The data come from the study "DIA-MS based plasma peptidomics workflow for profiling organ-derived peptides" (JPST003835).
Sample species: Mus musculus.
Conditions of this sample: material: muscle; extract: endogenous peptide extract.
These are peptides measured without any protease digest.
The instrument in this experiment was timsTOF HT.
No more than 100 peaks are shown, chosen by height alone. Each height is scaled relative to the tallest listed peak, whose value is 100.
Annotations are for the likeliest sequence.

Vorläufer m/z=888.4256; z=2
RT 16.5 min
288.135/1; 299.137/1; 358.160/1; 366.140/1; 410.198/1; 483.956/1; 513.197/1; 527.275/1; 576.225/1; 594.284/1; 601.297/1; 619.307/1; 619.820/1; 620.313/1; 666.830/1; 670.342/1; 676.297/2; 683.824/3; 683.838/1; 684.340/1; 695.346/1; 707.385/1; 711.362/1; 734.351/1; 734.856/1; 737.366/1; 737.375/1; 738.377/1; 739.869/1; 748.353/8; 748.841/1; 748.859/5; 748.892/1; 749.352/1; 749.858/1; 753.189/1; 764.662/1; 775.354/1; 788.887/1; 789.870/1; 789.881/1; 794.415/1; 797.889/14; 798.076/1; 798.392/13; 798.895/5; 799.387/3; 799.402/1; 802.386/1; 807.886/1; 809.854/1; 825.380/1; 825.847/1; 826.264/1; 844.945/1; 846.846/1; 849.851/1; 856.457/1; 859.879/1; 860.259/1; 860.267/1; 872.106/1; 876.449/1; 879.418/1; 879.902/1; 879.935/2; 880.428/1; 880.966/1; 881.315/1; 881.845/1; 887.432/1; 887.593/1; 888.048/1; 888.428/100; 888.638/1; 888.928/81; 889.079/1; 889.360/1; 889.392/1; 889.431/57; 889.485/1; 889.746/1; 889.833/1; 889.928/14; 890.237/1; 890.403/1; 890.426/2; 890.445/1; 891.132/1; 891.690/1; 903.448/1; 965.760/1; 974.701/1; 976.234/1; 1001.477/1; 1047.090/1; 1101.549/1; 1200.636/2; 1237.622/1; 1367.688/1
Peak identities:
- precursor++, 888.428
- precursor++ iso1, 888.928
- b15++, 797.889
- b15++ iso1, 798.392
- b14++, 748.353
- b15++ iso2, 798.895
- b14++ iso1, 748.859
- y5, 676.297
- y10, 1200.636
- b12++, 619.307
- precursor-H2O++, 879.418
- b15++ iso3, 799.402
- b12, 1237.622
- y3, 410.198
- internal-NSP, 299.137
- b6, 576.225
- precursor-NH3++, 879.902
- b13++, 683.838
- b13++ iso1, 684.340
- internal-EEV, 358.160
- b15-H2O++, 788.887
- b10, 1001.477
- y6, 775.354
Call: SSEANSPKSIVHEEVY [0.99]
PTMs: none | Formula: C76H118N20O29 | Monoisotopic mass: 1774.8374 Da | Error: -0.4 ppm | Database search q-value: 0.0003 | Protein: Seminal vesicle secretory protein 6 (Svs6, Q64356) | Protein's organism: Mus musculus